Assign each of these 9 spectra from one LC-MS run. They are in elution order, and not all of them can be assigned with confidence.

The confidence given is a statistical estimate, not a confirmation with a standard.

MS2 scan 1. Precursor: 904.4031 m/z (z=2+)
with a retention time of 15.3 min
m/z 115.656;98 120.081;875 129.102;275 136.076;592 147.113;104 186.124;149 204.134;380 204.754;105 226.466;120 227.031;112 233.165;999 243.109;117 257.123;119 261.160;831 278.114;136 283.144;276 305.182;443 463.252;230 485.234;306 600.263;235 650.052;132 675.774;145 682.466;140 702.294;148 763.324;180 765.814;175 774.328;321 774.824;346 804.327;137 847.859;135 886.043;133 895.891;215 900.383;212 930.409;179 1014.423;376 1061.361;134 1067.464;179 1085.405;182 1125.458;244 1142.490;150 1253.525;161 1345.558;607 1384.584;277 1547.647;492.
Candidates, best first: {"IFYNQQNHYDGTTGK + a sodium ion in place of a proton (+21.982 Da) (site open)": 0.90}
What each peak is:
233.165: a2
120.081: immonium F
261.160: b2
1345.558: b10
136.076: immonium Y
1547.647: y13
305.182: y3
204.134: y2
1014.423: y9
774.824: y13^2+ isotope
774.328: y13^2+
1384.584: y12
129.102: y1-H2O
1125.458: y10-NH3
600.263: y6
463.252: y5
895.891: precursor-NH3^2+
900.383: y8
763.324: y7
765.814: y13-NH3^2+
1253.525: y11-NH3
1142.490: y10
186.124: y2-H2O
278.114: int YN
847.859: y14^2+
257.123: int QQ
243.109: int NQ
147.113: y1

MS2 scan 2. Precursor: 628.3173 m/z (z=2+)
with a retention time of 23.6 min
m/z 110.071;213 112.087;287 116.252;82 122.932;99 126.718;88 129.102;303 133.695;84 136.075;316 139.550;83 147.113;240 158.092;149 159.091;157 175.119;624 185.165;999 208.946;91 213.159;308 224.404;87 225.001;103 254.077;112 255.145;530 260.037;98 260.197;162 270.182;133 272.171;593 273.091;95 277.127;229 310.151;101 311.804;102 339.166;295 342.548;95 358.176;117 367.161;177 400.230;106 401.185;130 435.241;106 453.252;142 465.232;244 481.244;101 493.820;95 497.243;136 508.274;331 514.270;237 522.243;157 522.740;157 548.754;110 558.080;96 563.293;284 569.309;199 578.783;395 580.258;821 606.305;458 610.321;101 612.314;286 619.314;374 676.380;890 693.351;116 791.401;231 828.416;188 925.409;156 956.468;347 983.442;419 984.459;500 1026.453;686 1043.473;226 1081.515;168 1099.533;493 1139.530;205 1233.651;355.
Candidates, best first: {"VLTEDIYQPR, carrying a sodium ion in place of a proton (+21.982 Da) at an undetermined site": 0.90}
What each peak is:
185.165: a2
676.380: y5
580.258: b5
1026.453: y8-NH3
175.119: y1
272.171: y2
255.145: y2-NH3
984.459: b8
578.783: y9^2+
619.314: precursor-H2O^2+
956.468: a8
136.075: immonium Y
213.159: b2
112.087: immonium R-NH3
563.293: y4
465.232: b4
791.401: y6
1043.473: y8
1139.530: y9-NH3
1081.515: b9
522.740: y8^2+ isotope
522.243: y8^2+
925.409: y7-NH3
158.092: y1-NH3
400.230: y3

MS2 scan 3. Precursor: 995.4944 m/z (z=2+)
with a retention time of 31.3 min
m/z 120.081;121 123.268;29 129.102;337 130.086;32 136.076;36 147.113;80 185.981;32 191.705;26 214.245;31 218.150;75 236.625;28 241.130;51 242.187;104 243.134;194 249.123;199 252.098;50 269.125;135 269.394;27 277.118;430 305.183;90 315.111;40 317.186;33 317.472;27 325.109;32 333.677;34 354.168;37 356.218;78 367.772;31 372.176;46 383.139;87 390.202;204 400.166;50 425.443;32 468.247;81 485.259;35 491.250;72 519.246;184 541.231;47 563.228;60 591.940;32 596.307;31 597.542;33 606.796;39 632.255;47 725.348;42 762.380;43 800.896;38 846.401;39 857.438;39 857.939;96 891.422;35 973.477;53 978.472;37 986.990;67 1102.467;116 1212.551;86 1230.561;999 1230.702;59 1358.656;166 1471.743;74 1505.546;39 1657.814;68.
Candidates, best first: {"FELELKPTGEVEQYSAK, carrying a sodium ion in place of a proton (+21.982 Da) at an undetermined site": 0.90}
What each peak is:
1230.561: y11
277.118: b2
129.102: y1-H2O
390.202: b3
249.123: a2
243.134: int EL
519.246: b4
1358.656: y12
120.081: immonium F
242.187: int LK
305.183: y3
1212.551: y11-H2O
468.247: y4
147.113: y1
356.218: int LEL
218.150: y2
1471.743: y13
491.250: a4
372.176: int ELE
725.348: y6
857.438: y15^2+
800.896: y14^2+
354.168: int ELE-H2O
136.076: immonium Y
485.259: int ELEL
130.086: y1-NH3
596.307: y5

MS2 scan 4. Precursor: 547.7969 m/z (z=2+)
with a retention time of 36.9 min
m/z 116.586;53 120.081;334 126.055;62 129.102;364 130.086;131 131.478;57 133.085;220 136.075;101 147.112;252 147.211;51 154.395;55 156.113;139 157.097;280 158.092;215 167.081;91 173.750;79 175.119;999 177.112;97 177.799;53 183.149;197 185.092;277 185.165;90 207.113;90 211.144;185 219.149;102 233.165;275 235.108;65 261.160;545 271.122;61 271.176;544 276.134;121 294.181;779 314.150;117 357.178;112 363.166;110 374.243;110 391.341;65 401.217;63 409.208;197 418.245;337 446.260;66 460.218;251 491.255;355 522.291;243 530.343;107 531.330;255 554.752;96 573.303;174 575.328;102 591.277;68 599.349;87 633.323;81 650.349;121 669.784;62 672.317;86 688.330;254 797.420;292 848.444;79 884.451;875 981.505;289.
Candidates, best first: {"IPSFQIN[Deamidated]FK": 0.99}
Mass error: -1.4 ppm
Residues the ladder does not order: none
What each peak is:
884.451: y7
294.181: y2
129.102: y1-H2O
491.255: y8^2+
120.081: immonium F
797.420: y6
981.505: y8
688.330: int PSFQIN[Deamidated]
147.112: y1
460.218: int PSFQ
522.291: y4
183.149: a2
409.208: y3
211.144: b2
573.303: b5
130.086: y1-NH3
650.349: y5
357.178: int QIN[Deamidated]
363.166: int SFQ
633.323: y5-NH3

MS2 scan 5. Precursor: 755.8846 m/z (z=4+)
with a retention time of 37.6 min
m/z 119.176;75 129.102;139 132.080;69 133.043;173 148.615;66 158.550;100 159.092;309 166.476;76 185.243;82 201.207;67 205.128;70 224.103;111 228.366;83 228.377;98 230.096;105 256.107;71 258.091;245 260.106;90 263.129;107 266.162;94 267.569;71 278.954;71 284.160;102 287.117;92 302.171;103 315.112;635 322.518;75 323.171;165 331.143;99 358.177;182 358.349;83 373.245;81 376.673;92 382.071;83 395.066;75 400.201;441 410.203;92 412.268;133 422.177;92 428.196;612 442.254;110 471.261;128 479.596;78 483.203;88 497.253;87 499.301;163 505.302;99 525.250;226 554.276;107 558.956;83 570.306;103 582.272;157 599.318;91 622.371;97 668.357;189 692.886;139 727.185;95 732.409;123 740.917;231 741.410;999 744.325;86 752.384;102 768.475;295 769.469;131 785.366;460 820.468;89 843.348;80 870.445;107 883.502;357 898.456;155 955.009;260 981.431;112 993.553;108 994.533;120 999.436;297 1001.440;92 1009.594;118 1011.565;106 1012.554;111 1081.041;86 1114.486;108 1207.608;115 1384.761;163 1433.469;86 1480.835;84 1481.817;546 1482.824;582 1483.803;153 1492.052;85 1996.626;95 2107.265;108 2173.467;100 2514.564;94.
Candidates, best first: {"WSSPPQC[Carbamidomethyl]VGLPC[Carbamidomethyl]GLPPYIQN[Deamidated]GVISHKK": 0.90}
Mass error: +1.5 ppm
Residues the ladder does not order: W1-C7, V8-G9, P11-L14, P16-I18, G21-I23, H25-K27
What each peak is:
741.410: y13^2+
315.112: int PC[Carbamidomethyl]G
428.196: int GLPC[Carbamidomethyl]
1482.824: y13 isotope
1481.817: y13
883.502: y8
159.092: immonium W
999.436: b9
768.475: y7
955.009: y17^2+
525.250: int PC[Carbamidomethyl]GLP
358.177: int PPY
133.043: immonium C(cam)
323.171: int PPQ
1384.761: y12
499.301: y4
582.272: int PPQC[Carbamidomethyl]V
129.102: y1-H2O
692.886: y12^2+
412.268: y3
471.261: int LPPY
732.409: y13-H2O^2+
994.533: y9-NH3
981.431: b9-H2O
442.254: y8^2+
993.553: y9-H2O
1011.565: y9
331.143: int C[Carbamidomethyl]GL
410.203: int SPPQ
599.318: int PPYIQ
483.203: int PPQC[Carbamidomethyl]
843.348: b7
256.107: b2-H2O

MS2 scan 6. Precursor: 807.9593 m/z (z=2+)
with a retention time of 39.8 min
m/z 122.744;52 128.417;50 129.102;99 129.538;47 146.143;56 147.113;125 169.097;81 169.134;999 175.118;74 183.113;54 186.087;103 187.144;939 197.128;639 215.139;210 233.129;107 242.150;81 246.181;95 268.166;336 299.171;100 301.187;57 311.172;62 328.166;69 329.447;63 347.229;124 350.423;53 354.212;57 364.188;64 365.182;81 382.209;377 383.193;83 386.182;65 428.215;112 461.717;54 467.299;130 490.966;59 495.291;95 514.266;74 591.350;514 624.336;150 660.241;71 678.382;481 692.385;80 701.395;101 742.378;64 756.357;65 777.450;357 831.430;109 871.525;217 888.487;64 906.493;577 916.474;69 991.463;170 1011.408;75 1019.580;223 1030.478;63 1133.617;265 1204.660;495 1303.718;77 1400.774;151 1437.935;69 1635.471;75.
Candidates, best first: {"TIPVANIEVSPFTVK": 0.99}
Mass error: +0.7 ppm
Residues the ladder does not order: T1-I2, P11-F12
What each peak is:
187.144: a2
197.128: b2-H2O
906.493: y8
591.350: y5
1204.660: y11
678.382: y6
382.209: int PVAN
777.450: y7
268.166: int PVA
1133.617: y10
1019.580: y9
215.139: b2
1400.774: y13
624.336: int PVANIE
147.113: y1
347.229: y3
428.215: int ANIE
186.087: int AN
299.171: int ANI
129.102: y1-H2O
495.291: int PVANI
246.181: y2
1303.718: y12
888.487: y8-H2O

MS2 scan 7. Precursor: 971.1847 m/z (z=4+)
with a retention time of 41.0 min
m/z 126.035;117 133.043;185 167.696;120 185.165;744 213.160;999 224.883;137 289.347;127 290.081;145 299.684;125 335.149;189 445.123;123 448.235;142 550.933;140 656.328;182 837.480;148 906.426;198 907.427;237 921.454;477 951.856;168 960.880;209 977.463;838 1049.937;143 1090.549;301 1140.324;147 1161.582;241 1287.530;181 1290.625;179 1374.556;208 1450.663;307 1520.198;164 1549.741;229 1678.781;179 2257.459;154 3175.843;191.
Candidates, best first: {"VLAPATFHAMC[Carbamidomethyl]QQDSC[Carbamidomethyl]QQEQVC[Carbamidomethyl]EAIASYAHLC[Carbamidomethyl]R picked at isotope +2": 0.85}
Residues the ladder does not order: V1-L2, A3-Q20, S27-Y28, A29-H30, C32-R33
What each peak is:
213.160: b2
977.463: y8
185.165: a2
1450.663: y12
1090.549: y9
1161.582: y10
907.427: y7 isotope
1549.741: y13
906.426: y7
335.149: y2
133.043: immonium C(cam)
656.328: y5
1290.625: y11
290.081: int C[Carbamidomethyl]E
448.235: y3

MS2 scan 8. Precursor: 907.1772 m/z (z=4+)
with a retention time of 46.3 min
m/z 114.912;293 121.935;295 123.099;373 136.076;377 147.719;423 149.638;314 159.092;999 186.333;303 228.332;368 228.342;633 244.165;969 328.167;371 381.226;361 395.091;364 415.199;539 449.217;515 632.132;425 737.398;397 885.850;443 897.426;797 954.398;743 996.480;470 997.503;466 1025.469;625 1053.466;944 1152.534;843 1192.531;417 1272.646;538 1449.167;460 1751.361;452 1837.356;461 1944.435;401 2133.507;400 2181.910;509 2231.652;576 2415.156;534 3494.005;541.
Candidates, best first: {"DGLWSASSQVVLPSSSAFQGPDDYLVC[Carbamidomethyl]EVQHPK and a sodium ion in place of a proton (+21.982 Da), position not fixed by the fragments": 0.40}
What each peak is:
159.092: immonium W
244.165: y2
1053.466: b10
1152.534: b11
897.426: y7
954.398: b9
1025.469: a10
1272.646: y10
449.217: y7^2+
737.398: y6
136.076: immonium Y
381.226: y3

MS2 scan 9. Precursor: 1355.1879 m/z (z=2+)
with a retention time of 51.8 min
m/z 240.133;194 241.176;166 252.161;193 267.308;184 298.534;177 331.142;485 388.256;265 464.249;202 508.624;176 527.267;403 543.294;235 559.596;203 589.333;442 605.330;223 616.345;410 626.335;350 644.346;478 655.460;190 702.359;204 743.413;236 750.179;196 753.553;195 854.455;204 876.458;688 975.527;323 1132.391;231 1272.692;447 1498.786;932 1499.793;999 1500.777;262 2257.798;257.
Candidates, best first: {"VTLGC[Carbamidomethyl]LVSSYMPEPVTVTWNSGALK": 0.90}
Mass error: +2.2 ppm
Residues the ladder does not order: V1-L6, S8-M11, P12-E13, P14-T16, T18-W19, N20-S21, G22-K25
What each peak is:
1499.793: y14 isotope
1498.786: y14
876.458: y8
331.142: int LGC[Carbamidomethyl]
644.346: b6
1272.692: y12
589.333: y6
626.335: b6-H2O
975.527: y9
388.256: y4
743.413: b7

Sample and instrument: For digestion, trypsin was used. Mass spectrometer: Q Exactive.